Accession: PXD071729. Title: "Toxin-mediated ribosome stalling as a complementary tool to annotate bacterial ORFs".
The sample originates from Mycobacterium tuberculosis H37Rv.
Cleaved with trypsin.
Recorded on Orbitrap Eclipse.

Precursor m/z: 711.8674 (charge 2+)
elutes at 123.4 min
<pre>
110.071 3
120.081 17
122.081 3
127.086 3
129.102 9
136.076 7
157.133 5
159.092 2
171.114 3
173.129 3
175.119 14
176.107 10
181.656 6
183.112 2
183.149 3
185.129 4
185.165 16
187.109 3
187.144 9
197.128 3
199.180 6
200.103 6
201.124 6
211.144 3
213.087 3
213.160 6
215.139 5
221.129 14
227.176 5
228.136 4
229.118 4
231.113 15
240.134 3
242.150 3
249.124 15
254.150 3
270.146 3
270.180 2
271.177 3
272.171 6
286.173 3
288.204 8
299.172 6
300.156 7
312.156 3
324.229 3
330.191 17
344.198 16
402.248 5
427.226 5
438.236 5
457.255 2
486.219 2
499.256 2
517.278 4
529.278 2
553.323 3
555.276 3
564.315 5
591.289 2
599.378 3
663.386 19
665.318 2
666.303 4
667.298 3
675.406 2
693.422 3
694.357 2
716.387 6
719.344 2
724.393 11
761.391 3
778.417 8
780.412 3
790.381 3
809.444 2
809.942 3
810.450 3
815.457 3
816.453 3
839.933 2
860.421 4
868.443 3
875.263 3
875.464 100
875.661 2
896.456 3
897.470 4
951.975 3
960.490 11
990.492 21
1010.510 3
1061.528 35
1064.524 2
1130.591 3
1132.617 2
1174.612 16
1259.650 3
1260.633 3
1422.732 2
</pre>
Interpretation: FTIADPDVFEIR
Probability correct: 0.99
Close rivals: none found
Mods: none; Chemical formula: C66H99N15O20; Precursor error: +0.8 ppm; Bond coverage: 9 of 11; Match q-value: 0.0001; Species: Mycobacterium tuberculosis; Neutral mass: 1421.720 Da; Order taken from the database: F1-T2, F9-E10
Assigned peaks: {"y1": 175.119, "y2": 288.204, "y4": 564.315, "y5": 663.386, "y6": 778.417, "y7": 875.464, "y7^2+": 438.236, "y8": 990.492, "y9": 1061.528, "y10": 1174.612, "b2": 249.124, "y2-NH3": 271.177, "y6-NH3": 761.391, "b2-H2O": 231.113, "b3-H2O": 344.198, "a2": 221.129, "parent": 1422.732, "internal IA-CO": 157.133, "internal IA": 185.129, "internal TI-CO": 187.144, "internal TI-H2O": 197.128, "internal DP": 213.087, "internal TI": 215.139, "internal IAD": 300.156, "internal PDV": 312.156, "imm(F)": 120.081}